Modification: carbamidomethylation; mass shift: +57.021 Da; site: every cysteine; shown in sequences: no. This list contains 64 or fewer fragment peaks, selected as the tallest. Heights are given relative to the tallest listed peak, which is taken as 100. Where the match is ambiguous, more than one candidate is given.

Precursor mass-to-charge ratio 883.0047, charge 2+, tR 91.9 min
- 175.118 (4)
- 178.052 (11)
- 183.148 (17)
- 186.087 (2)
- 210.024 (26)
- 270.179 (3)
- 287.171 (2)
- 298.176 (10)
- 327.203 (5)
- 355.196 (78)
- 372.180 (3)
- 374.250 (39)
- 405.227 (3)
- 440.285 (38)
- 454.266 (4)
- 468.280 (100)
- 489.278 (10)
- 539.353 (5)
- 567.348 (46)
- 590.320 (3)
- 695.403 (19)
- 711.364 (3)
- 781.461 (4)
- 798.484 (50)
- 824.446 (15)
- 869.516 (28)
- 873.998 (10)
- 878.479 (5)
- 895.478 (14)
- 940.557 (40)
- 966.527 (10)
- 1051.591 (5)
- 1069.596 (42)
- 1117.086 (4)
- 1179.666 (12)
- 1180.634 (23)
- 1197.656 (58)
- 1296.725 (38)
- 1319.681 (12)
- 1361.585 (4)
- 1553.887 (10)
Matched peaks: nothing assigned
Leading candidate: unknown

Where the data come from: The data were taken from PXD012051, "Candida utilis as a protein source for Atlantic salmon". Derived from Salmo salar. Sample conditions: material: blood plasma. enzyme=trypsin. The mass spectrometer was Q Exactive.